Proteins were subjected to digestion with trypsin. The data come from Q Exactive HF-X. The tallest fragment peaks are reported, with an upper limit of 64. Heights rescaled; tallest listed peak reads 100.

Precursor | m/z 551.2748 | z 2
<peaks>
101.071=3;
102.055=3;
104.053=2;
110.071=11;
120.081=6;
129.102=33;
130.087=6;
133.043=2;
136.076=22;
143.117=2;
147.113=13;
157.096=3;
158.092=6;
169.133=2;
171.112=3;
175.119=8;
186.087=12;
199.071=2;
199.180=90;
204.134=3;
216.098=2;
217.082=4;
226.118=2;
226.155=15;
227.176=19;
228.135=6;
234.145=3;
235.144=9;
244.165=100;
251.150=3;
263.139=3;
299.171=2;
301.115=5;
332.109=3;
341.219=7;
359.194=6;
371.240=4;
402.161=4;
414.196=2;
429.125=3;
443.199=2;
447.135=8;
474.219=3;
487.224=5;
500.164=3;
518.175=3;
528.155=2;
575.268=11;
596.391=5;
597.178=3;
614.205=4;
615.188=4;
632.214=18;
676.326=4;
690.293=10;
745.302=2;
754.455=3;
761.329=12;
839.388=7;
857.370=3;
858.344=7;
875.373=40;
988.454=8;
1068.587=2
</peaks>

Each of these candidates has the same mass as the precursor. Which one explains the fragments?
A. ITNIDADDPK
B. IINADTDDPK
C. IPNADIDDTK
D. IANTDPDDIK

B.

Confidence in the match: firm, 99%
Marked peaks: 147.113 [y1]; 244.165 [y2]; 359.194 [y3]; 474.219 [y4]; 575.268 [y5]; 690.293 [y6]; 761.329 [y7]; 875.373 [y8]; 988.454 [y9]; 227.176 [b2]; 341.219 [b3]; 129.102 [y1-H2O]; 130.087 [y1-NH3]; 226.155 [y2-H2O]; 857.370 [y8-H2O]; 858.344 [y8-NH3]; 199.180 [a2]; 158.092 [internal NA-CO]; 186.087 [internal NA]; 199.071 [internal DT-H2O]; 217.082 [internal DT]; 228.135 [internal IN]; 299.171 [internal INA]; 301.115 [internal NAD]; 332.109 [internal DTD]; 402.161 [internal NADT]; 414.196 [internal INAD]; 447.135 [internal DTDD]